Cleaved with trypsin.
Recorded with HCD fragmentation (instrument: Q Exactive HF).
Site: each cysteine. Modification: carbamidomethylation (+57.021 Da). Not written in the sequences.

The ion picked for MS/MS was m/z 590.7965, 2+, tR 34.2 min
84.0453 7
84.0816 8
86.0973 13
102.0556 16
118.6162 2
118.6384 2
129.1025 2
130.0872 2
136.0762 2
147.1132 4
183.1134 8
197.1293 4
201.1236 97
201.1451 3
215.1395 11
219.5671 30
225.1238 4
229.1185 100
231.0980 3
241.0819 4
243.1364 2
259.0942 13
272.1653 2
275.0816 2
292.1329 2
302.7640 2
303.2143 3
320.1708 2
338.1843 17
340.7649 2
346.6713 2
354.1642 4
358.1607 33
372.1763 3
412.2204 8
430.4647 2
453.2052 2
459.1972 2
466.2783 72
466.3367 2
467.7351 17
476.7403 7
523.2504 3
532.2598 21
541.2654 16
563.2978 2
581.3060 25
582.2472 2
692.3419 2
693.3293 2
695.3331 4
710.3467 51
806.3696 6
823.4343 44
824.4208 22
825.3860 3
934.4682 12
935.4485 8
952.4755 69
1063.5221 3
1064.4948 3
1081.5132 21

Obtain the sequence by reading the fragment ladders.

The precursor has m/z 590.7965 and charge 2+, which gives a neutral mass of 1179.578 Da.

With water plus a proton (19.018) as the starting point, the y ladder from the C-terminus reads:
y1 147.1132: +128.0954 = K
y2 303.2143: +156.1011 = R
y3 466.2783: +163.0640 = Y
y4 581.3060: +115.0277 = D
y5 710.3467: +129.0407 = E
y6 823.4343: +113.0876 = L/I
y7 952.4755: +129.0412 = E
y8 1081.5132: +129.0377 = E
Step from the last y ion to MH+: 99.07 = V

From a start of one proton (1.007), the b ions read from the N-terminal end:
b2 229.1185: +228.1112 = a gap, perhaps D + L/I, or E + V, or M + P
b3 358.1607: +129.0422 = E

The match is VEELEDYRK (calculated mass 1179.577 Da). Note that the steps do not separate L from I.

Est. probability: 99%
Peaks accounted for:
Imm-E-18: 84.0453
Imm-K-17: 84.0816
Imm-L/I: 86.0973
Imm-E: 102.0556
y1-18: 129.1025
y1-17: 130.0872
Imm-Y: 136.0762
y1: 147.1132
a2: 201.1236
internal EL-28: 215.1395
internal EL-18: 225.1238
b2: 229.1185
internal EE-28: 231.0980
internal EE-18: 241.0819
internal EL: 243.1364
internal EE: 259.0942
y2: 303.2143
internal YR: 320.1708
y5-18^2: 346.6713
internal EEL-18: 354.1642
b3: 358.1607
internal EEL: 372.1763
y6^2: 412.2204
y3: 466.2783
y7-18^2: 467.7351
y7^2: 476.7403
y8-18^2: 532.2598
y8^2: 541.2654
y4-18: 563.2978
y4: 581.3060
y5-18: 692.3419
y5: 710.3467
y6: 823.4343
y7-18: 934.4682
y7-17: 935.4485
y7: 952.4755
y8-17: 1064.4948
y8: 1081.5132